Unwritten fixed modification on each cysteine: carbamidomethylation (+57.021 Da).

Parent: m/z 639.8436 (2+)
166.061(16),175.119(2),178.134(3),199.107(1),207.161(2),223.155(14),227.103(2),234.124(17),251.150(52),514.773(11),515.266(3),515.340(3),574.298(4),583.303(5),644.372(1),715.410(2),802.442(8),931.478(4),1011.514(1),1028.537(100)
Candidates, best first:
1. LHPESAEAGVIR (0.99)
Chemical formula: C55H91N17O18
Mass error: -0.1 ppm
Share of listed intensity explained: 82%
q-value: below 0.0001
Protein: Lon protease (lon, O66605)
Protein positions: 293-304
Protein's organism: Aquifex aeolicus
Ion assignments: [(175.12, "y1"), (644.37, "y6"), (715.41, "y7"), (802.44, "y8"), (931.48, "y9"), (1028.54, "y10"), (514.77, "y10^2"), (583.30, "y11^2"), (251.15, "b2"), (1011.51, "y10-17"), (574.30, "y11-18^2"), (223.16, "a2"), (199.11, "PE-28 internal"), (227.10, "PE internal")]

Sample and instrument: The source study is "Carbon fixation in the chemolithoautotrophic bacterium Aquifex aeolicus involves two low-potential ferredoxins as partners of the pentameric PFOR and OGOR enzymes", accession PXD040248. Origin (species): Aquifex aeolicus. The sample: strain: VF5; material: cells; medium: SME mineral medium with H2/CO2 and thiosulfate; time: late exponential phase; extract: soluble fraction. Proteins were subjected to digestion with trypsin. For these measurements the instrument was Q Exactive and fragmentation was done by HCD.